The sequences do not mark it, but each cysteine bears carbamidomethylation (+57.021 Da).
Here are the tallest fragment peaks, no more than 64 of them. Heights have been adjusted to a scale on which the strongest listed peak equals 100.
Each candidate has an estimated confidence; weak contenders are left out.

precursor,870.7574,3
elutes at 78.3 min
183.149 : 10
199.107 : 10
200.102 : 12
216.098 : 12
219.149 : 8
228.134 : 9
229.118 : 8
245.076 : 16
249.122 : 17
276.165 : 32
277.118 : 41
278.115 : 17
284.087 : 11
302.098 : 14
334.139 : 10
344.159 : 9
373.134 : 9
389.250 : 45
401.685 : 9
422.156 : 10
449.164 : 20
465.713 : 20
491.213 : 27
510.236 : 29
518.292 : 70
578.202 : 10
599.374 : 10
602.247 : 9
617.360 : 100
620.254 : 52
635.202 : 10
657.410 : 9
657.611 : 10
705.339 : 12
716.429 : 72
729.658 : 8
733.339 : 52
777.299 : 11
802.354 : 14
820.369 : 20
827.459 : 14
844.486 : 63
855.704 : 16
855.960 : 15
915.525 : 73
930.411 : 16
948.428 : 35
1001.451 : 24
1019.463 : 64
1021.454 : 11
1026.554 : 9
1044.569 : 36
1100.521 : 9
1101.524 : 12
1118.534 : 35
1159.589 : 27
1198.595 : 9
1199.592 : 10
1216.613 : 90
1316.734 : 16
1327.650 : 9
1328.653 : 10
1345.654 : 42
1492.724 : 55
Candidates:
1. PTYEELSQAVFEGDEAQVVELTR (near certain)
PTMs: none | Monoisotopic mass: 2609.2497 Da | Explained intensity: 86%
Peak annotations: 199.107 (b(2)), 200.102 (int QA), 216.098 (int SQ), 228.134 (int QV), 229.118 (int VE), 245.076 (int DE), 249.122 (int FE-CO), 276.165 (y(2)), 277.118 (int FE), 284.087 (int EGD-H2O), 302.098 (int EGD), 334.139 (int FEG), 344.159 (b(3)-H2O), 373.134 (int GDEA), 389.250 (y(3)), 422.156 (int YEE), 449.164 (int FEGD), 491.213 (b(4)), 518.292 (y(4)), 602.247 (b(5)-H2O), 617.360 (y(5)), 620.254 (b(5)), 705.339 (a(6)), 716.429 (y(6)), 733.339 (b(6)), 802.354 (b(7)-H2O), 820.369 (b(7)), 827.459 (y(7)-NH3), 844.486 (y(7)), 915.525 (y(8)), 930.411 (b(8)-H2O), 948.428 (b(8)), 1001.451 (b(9)-H2O), 1019.463 (b(9)), 1026.554 (y(9)-H2O), 1044.569 (y(9)), 1100.521 (b(10)-H2O), 1101.524 (b(10)-H2O M+1), 1118.534 (b(10)), 1159.589 (y(10)), 1198.595 (y(11)-H2O), 1199.592 (y(11)-NH3), 1216.613 (y(11)), 1327.650 (y(12)-H2O), 1328.653 (y(12)-H2O M+1), 1345.654 (y(12)), 1492.724 (y(13))

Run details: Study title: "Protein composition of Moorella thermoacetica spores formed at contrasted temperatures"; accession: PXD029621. The sample originates from Moorella thermoacetica ATCC 39073. Experimental condition: strain: ATCC 39073; material: spores; treatment: sporulation at 55 °C; medium: meat liver agar; extract: total spore protein extract. Proteolysis: trypsin. Data were collected with HCD fragmentation on Exactive Plus.